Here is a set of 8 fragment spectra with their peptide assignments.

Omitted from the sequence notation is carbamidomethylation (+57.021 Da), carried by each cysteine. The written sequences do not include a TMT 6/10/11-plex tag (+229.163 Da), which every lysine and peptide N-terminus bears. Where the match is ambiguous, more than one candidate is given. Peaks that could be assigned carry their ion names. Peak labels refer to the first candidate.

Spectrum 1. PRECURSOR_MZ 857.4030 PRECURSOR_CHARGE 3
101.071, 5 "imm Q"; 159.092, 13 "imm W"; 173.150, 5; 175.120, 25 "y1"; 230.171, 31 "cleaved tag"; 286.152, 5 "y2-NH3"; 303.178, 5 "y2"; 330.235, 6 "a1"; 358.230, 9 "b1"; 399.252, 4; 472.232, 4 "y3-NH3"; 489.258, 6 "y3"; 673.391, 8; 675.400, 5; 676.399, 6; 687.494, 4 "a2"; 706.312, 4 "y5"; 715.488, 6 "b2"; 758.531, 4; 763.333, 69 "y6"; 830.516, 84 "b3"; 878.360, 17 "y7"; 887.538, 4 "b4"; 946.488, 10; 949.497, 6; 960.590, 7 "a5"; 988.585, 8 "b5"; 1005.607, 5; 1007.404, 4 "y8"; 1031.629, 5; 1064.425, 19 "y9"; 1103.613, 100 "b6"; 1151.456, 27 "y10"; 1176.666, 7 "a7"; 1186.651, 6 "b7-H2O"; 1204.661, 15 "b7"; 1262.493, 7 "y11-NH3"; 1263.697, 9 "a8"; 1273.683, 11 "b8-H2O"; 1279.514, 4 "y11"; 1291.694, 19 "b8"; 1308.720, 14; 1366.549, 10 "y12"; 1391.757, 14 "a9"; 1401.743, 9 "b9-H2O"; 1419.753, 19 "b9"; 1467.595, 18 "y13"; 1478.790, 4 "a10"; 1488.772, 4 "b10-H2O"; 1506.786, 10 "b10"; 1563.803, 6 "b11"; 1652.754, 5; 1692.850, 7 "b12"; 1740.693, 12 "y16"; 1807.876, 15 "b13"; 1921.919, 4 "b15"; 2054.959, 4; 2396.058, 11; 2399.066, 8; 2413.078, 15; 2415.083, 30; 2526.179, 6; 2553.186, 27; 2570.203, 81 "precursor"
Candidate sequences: {"QKDGTDTSQSGEDGGCWQR": "99%"}
Modifications: only the fixed ones
Matched intensity: 81%
Backbone bonds with an ion: 18 of 18
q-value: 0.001
Protein match: Bromodomain-containing protein 7 (BRD7, Q9NPI1)
Residues the ladder does not order: none

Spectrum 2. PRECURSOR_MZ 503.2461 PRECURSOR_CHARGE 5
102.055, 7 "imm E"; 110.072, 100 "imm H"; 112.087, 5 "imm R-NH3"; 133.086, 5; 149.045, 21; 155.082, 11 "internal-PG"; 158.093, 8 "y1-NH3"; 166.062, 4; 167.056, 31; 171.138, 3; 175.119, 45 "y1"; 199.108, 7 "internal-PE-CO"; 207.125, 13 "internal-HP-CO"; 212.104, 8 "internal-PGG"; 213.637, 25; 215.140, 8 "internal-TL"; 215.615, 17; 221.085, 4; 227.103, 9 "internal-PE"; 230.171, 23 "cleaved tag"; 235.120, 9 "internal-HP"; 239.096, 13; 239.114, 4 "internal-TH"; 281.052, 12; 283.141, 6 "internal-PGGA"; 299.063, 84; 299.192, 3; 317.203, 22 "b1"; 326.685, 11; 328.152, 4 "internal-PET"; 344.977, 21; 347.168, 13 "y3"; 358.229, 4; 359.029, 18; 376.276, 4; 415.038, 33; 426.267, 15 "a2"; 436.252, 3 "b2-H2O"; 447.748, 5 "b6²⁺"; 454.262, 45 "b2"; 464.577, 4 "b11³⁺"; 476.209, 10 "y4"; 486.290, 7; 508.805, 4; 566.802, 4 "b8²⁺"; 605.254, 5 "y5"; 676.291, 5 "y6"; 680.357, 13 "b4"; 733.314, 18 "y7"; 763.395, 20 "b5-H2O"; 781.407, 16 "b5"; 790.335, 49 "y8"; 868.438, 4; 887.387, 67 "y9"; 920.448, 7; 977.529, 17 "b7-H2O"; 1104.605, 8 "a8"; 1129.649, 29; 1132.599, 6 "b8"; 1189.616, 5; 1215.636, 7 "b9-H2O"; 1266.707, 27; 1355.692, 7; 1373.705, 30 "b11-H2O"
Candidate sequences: {"SHPETLTHTASPHPGGAEEGDR": "99%"}
Modifications: only the fixed ones
Matched intensity: 62%
Backbone bonds with an ion: 15 of 21
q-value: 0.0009
Protein match: Ankyrin repeat and SAM domain-containing protein 1A (ANKS1A, Q92625)
Residues the ladder does not order: P3-E4, T7-H8, T9-S11, P12-H13, G20-D21

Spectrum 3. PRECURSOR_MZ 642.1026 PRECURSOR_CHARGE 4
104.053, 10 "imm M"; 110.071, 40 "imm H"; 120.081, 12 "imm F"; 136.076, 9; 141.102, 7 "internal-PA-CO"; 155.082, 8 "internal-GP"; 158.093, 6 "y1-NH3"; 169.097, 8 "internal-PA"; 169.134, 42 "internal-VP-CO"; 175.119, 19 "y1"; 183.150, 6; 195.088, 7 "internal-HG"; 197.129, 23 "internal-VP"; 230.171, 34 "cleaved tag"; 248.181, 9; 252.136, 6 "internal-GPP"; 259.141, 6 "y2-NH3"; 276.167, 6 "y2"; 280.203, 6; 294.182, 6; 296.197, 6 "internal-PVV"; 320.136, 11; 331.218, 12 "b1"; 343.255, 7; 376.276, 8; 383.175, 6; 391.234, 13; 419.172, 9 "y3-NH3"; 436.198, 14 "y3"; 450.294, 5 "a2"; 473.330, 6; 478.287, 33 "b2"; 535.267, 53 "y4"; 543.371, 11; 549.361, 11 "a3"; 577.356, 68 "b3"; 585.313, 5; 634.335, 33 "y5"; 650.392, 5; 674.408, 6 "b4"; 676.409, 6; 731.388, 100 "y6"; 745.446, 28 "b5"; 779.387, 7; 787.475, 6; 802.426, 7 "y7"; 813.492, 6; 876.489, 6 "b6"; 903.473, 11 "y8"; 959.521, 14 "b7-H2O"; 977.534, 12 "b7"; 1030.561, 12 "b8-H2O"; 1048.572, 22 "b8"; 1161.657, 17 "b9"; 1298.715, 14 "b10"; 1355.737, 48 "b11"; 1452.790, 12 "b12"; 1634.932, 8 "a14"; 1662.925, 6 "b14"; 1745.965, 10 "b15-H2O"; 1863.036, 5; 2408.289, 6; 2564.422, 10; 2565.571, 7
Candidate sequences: {"TFVPAMTAIHGPPITAPVVCTR": "99%"}
Modifications: only the fixed ones
Matched intensity: 84%
Backbone bonds with an ion: 20 of 21
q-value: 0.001
Protein match: Mediator of RNA polymerase II transcription subunit 15 (MED15, Q96RN5)
Residues the ladder does not order: P13-I14

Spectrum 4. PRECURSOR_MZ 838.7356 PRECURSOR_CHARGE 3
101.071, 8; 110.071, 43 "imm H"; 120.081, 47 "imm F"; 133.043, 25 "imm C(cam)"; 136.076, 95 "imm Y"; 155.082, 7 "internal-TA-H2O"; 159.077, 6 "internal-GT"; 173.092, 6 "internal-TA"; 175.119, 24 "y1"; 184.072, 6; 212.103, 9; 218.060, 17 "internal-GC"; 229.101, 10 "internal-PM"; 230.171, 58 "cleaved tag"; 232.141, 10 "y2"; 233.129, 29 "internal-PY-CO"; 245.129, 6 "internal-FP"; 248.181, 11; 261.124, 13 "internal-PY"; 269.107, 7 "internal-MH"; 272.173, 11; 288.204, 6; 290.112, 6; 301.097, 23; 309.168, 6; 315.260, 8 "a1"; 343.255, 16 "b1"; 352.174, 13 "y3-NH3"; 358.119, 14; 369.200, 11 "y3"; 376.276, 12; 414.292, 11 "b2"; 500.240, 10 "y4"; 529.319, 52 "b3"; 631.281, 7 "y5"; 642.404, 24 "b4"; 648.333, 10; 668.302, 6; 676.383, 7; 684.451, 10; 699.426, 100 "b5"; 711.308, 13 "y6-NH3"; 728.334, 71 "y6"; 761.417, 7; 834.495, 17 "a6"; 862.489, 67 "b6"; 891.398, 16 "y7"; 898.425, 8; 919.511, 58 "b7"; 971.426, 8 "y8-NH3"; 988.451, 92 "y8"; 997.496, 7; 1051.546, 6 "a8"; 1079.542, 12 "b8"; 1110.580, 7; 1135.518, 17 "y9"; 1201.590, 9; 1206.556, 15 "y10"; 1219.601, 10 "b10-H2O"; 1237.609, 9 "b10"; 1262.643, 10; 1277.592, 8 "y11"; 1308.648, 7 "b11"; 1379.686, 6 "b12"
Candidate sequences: {"LADLGYGCGTAAFPYPMMHGR": "99%"}
Modifications: only the fixed ones
Matched intensity: 85%
Backbone bonds with an ion: 19 of 20
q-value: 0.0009
Protein match: UPF0461 protein C5orf24 (C5orf24, Q7Z6I8)
Residues the ladder does not order: G9-T10

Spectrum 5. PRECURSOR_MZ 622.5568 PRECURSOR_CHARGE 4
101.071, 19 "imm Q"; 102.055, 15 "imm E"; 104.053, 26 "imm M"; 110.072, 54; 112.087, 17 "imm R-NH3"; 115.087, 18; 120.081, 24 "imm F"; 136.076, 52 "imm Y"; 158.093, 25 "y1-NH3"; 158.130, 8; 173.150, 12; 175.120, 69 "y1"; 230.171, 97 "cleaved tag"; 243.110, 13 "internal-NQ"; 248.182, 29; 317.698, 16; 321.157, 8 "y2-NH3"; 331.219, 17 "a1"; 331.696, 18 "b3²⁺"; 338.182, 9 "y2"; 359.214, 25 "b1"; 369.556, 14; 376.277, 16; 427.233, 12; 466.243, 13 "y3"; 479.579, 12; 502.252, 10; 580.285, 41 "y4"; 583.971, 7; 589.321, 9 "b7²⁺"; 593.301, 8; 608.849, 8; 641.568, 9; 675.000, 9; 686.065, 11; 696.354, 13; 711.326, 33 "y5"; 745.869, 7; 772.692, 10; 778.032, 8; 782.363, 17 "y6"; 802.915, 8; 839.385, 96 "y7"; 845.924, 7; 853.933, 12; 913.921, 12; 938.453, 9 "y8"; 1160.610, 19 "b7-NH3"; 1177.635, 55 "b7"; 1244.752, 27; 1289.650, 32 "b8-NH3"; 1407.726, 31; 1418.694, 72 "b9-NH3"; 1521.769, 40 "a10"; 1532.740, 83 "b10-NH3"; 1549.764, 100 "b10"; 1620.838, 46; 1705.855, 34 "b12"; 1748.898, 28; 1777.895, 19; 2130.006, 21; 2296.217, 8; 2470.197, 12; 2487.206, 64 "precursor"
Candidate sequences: {"EFRPFRDEENVGAMNQYR": "99%"}
Modifications: only the fixed ones
Matched intensity: 69%
Backbone bonds with an ion: 11 of 17
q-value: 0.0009
Protein match: Serine/threonine-protein kinase RIO2 (RIOK2, Q9BVS4)
Residues the ladder does not order: F2-R3, P4-D7, E8-N10

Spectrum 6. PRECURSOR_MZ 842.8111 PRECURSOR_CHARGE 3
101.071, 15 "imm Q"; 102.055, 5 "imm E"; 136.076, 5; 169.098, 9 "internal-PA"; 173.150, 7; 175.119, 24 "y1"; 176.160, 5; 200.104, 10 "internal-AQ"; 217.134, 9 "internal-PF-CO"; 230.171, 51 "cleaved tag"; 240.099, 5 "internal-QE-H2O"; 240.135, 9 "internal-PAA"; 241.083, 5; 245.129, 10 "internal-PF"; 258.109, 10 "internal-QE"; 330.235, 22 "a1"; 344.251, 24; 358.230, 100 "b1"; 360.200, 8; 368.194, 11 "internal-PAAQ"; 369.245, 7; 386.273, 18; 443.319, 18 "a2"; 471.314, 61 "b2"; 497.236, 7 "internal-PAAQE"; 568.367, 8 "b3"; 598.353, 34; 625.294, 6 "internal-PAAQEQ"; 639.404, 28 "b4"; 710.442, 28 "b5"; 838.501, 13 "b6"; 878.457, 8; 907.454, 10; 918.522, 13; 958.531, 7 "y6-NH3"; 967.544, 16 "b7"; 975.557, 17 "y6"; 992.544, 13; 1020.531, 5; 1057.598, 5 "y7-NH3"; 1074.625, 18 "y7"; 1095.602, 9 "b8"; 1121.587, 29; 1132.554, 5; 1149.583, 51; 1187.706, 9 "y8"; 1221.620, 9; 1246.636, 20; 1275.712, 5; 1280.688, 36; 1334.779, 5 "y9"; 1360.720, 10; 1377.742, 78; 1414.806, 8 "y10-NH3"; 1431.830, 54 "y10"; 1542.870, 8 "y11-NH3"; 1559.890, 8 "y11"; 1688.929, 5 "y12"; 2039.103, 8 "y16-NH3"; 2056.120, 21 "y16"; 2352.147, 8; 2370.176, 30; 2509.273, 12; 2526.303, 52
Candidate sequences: {"QIPAAQEQPFIVSNQNKR": "99%"}
Modifications: only the fixed ones
Matched intensity: 56%
Backbone bonds with an ion: 13 of 17
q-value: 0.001
Protein match: Integrin alpha-2 (ITGA2, P17301)
Residues the ladder does not order: S13-K17

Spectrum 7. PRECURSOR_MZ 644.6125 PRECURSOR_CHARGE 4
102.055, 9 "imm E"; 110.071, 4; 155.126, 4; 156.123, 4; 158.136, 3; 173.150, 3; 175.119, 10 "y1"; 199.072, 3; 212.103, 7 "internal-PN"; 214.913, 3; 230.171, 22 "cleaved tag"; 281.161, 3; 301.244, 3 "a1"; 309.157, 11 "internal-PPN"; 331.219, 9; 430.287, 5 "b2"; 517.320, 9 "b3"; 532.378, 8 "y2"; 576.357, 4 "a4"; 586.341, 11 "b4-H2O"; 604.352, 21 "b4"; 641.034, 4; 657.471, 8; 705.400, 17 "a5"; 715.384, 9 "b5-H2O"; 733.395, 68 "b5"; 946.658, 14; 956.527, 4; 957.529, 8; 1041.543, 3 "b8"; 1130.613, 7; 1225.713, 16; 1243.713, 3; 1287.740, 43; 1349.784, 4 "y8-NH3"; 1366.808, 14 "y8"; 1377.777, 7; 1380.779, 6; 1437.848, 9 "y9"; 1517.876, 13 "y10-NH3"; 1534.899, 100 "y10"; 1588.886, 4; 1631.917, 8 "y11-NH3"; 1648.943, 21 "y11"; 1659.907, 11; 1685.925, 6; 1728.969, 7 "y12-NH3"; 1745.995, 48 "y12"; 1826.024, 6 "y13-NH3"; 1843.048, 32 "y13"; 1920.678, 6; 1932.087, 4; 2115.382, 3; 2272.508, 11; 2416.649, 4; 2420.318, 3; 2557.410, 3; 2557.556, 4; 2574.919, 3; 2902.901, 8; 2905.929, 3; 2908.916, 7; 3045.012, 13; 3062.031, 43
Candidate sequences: {"VTSSEPPNPASSSKSEKR": "99%"}
Modifications: only the fixed ones
Matched intensity: 62%
Backbone bonds with an ion: 11 of 17
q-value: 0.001
Protein match: UBX domain-containing protein 4 (UBXN4, Q92575)
Residues the ladder does not order: V1-T2, S11-E16

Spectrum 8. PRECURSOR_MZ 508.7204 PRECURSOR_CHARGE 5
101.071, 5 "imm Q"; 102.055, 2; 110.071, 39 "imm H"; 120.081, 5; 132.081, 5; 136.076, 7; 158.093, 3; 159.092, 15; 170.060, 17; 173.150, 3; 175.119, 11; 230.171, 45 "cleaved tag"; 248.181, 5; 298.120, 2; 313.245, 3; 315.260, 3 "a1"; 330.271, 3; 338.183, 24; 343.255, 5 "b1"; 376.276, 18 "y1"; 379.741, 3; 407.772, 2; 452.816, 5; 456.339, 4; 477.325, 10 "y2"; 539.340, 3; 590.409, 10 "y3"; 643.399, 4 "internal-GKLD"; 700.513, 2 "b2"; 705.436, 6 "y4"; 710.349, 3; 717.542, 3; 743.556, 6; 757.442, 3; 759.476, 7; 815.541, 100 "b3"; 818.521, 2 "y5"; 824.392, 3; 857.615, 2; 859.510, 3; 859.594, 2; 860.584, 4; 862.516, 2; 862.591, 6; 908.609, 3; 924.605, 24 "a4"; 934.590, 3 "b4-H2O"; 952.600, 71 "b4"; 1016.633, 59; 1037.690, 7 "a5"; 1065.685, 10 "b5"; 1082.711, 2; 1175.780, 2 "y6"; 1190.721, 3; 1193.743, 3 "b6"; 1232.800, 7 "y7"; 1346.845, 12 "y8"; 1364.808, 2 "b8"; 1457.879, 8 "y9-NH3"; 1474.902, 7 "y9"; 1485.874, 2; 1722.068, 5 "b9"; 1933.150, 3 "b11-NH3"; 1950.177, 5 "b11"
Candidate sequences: {"IKDHIQNGKLDLTK": "99%"}
Modifications: only the fixed ones
Matched intensity: 64%
Backbone bonds with an ion: 13 of 13
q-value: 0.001
Protein match: Nucleolar RNA helicase 2 (DDX21, Q9NR30)
Residues the ladder does not order: none

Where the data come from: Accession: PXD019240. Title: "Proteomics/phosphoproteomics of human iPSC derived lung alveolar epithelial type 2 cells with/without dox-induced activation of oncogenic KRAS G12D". The sample is from Homo sapiens. Proteolysis: trypsin. The measurements were made on Q Exactive HF-X. The software merged each recognised isotope cluster into one peak at charge 1.